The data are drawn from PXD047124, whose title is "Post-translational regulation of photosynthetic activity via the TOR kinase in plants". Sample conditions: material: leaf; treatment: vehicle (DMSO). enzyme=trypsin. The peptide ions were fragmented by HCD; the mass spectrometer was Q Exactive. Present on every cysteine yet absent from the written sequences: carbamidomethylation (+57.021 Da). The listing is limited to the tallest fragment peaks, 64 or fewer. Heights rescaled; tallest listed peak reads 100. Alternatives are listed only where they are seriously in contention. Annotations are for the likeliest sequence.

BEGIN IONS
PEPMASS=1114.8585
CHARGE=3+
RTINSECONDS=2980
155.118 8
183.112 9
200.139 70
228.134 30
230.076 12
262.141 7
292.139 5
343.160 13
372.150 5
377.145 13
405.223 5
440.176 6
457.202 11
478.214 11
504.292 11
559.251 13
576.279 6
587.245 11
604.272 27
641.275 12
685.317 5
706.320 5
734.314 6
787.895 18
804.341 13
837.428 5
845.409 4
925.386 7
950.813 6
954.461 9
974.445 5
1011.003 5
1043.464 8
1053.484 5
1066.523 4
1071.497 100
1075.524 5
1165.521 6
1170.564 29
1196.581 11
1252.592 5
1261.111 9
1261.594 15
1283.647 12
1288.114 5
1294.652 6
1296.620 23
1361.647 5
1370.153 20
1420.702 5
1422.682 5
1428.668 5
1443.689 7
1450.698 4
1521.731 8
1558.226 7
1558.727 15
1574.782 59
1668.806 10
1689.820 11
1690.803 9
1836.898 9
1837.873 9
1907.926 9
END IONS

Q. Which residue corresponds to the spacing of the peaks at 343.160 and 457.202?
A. Observed 114.042, residue mass 114.043, matched to asparagine (N).

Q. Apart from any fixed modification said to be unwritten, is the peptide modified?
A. Yes, the following: deamidation on N15.

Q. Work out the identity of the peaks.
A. [(262.141, "y2 +DK"), (478.214, "y4 +SE"), (641.275, "y5 +Y"), (804.341, "y6 +Y"), (974.445, "y8 +GL"), (1071.497, "y9 +P"), (1170.564, "y10 +V"), (1283.647, "y11 +I"), (1420.702, "y12 +H"), (1574.782, "y14 +PG"), (787.895, "y14²⁺"), (1689.820, "y15 +N(+0.98)"), (845.409, "y15²⁺"), (1836.898, "y16 +F"), (1907.926, "y17 +A"), (954.461, "y17²⁺"), (1011.003, "y18²⁺ +L"), (1196.581, "y21²⁺ +NEQ"), (1261.111, "y22²⁺ +E"), (1296.620, "y23²⁺ +A"), (1370.153, "y24²⁺ +F"), (1443.689, "y25²⁺ +F"), (1558.226, "y27²⁺ +DN"), (228.134, "b2 +NI"), (343.160, "b3 +D"), (457.202, "b4 +N"), (604.272, "b5 +F"), (1053.484, "y9-H2O"), (1066.523, "y19-NH3²⁺"), (1252.592, "y22-NH3²⁺"), (1288.114, "y23-NH3²⁺"), (1361.647, "y24-NH3²⁺"), (440.176, "b4-NH3"), (587.245, "b5-NH3"), (734.314, "b6-NH3"), (1261.594, "b23-NH3²⁺"), (200.139, "a2"), (576.279, "a5"), (230.076, "internal DN"), (292.139, "internal PGH"), (372.150, "internal NEQ"), (377.145, "internal DNF"), (405.223, "internal PGHI"), (504.292, "internal PGHIV"), (1558.727, "y27²⁺ M+1")]

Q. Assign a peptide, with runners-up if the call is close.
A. NIDNFFAENEQLAFN(+0.98)PGHIVPGLYYSEDK (confidence 99%)

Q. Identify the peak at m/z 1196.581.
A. m/z 1196.581, ion y21²⁺, the last 21 residues (NEQLAFNPGHIVPGLYYSEDK), charge 2+.